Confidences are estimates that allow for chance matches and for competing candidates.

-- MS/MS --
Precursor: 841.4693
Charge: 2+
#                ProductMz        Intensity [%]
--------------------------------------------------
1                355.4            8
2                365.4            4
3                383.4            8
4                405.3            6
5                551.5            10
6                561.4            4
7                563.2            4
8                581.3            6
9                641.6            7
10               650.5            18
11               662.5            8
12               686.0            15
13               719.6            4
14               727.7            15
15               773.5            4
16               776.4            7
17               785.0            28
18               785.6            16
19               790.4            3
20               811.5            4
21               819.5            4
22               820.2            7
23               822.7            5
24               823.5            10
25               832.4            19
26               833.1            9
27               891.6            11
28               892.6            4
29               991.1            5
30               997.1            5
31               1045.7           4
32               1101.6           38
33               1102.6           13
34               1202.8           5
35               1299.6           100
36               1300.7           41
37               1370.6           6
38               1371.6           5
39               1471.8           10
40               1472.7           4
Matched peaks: 405.3 y3 +VMR, 561.4 y5 +GV, 662.5 y6 +T, 790.4 y7 +Q, 891.6 y8 +T, 1101.6 y10 +PL, 551.5 y10^2, 1202.8 y11 +T, 1299.6 y12 +P, 686.0 y13^2 +A, 1471.8 y14 +T, 785.0 y15^2 +P, 383.4 b4, 581.3 b6 +PT, 641.6 y12-H2O^2, 727.7 y14-H2O^2, 365.4 b4-H2O, 563.2 b6-H2O, 355.4 a4, 650.5 a7 or y12^2, 832.4 prec-H2O^2, 1102.6 y10 isotope, 1300.7 y12 isotope, 1472.7 y14 isotope
Hits: {"IPTAPTPLTQTGVVMR": "confident, 99%"}
Calculated mass: 1680.9233 Da | Cleavages seen: 11 of 15 | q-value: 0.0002 | Precursor neutral mass: 1680.924 Da | Order taken from the database: P7-L8, G12-V13, V14-R16

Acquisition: Species in the dataset: Bathymodiolus thermophilus and Bathymodiolus azoricus. Experimental condition: material: gill tissue. The digesting enzyme was trypsin. Expect fragment mass errors of up to 0.5 m/z.